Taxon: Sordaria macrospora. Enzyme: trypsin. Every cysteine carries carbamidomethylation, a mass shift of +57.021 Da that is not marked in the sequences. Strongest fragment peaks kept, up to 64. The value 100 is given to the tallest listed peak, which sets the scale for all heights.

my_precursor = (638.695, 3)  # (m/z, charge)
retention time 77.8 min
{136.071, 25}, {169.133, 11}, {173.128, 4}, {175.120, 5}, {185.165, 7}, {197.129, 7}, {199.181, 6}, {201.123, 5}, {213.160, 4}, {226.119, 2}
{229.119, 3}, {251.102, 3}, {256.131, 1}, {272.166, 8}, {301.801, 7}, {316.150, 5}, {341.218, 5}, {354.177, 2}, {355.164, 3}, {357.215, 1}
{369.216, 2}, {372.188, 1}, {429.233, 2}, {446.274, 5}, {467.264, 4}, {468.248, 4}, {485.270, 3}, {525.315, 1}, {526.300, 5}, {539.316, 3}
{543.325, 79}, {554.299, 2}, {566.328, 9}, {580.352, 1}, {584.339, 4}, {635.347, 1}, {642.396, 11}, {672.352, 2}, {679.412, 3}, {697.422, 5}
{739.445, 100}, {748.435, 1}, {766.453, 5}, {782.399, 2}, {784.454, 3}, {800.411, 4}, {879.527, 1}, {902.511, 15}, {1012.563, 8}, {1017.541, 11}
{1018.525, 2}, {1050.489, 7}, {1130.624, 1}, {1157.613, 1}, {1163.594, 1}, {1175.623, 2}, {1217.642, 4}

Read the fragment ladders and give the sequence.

A precursor at m/z 638.695 with charge 3+ means a neutral mass of 1913.063 Da.

y ions: C-terminus first, starting mass water plus a proton (19.018):
y1 175.120: +156.102 = R
y ion 446.274: +271.154 = a stretch that the mass alone does not identify
y ion 543.325: +97.051 = P
y ion 642.396: +99.071 = V
y ion 739.445: +97.049 = P
y ion 902.511: +163.066 = Y
y ion 1017.541: +115.030 = D
y ion 1130.624: +113.083 = L/I
y ion 1217.642: +87.018 = S
Taking the last y ion from MH+ leaves 696.43 = a stretch that the mass alone does not identify

For the b series, read from the N-terminus and start from a proton (1.007):
b2 213.160: +212.153 = maybe L/I + V; order not shown
b3 341.218: +128.058 = Q
b5 485.270: +144.052 = maybe G + S; order not shown
b6 584.339: +99.069 = V
b7 697.422: +113.083 = L/I
b8 784.454: +87.032 = S
b10 1012.563: +228.109 = maybe D + L/I, or E + V, or M + P; order not shown
b11 1175.623: +163.060 = Y

Sequence with mass gaps: [212.153 Da]Q[144.052 Da]VLSLDYPVP[271.154 Da]R. I and L are not distinguished.

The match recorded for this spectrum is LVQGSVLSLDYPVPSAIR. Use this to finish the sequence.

Gap 212.153 -> LV (212.152)
Gap 144.052 -> GS (144.053)
Gap 271.154 -> SAI (271.153)
Peptide mass: 1913.062 Da (calculated).

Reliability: 0.99
Fragment assignments: 175.12 y1 | 446.27 y4 | 543.33 y5 | 272.17 y5^2 | 642.40 y6 | 739.45 y7 | 902.51 y8 | 1017.54 y9 | 1130.62 y10 | 1217.64 y11 | 213.16 b2 | 341.22 b3 | 485.27 b5 | 584.34 b6 | 697.42 b7 | 784.45 b8 | 1012.56 b10 | 1175.62 b11 | 525.32 y5-H2O | 526.30 y5-NH3 | 467.26 b5-H2O | 468.25 b5-NH3 | 566.33 b6-H2O | 679.41 b7-H2O | 766.45 b8-H2O | 879.53 b9-H2O | 1157.61 b11-H2O | 185.17 a2 | 169.13 int(PV-CO) | 173.13 int(LS-CO) | 197.13 int(PV) | 201.12 int(LS) | 229.12 int(LD) | 256.13 int(PSA) | 316.15 int(SLD) | 357.22 int(GSVL) | 372.19 int(VQGS) | 429.23 int(LSLD)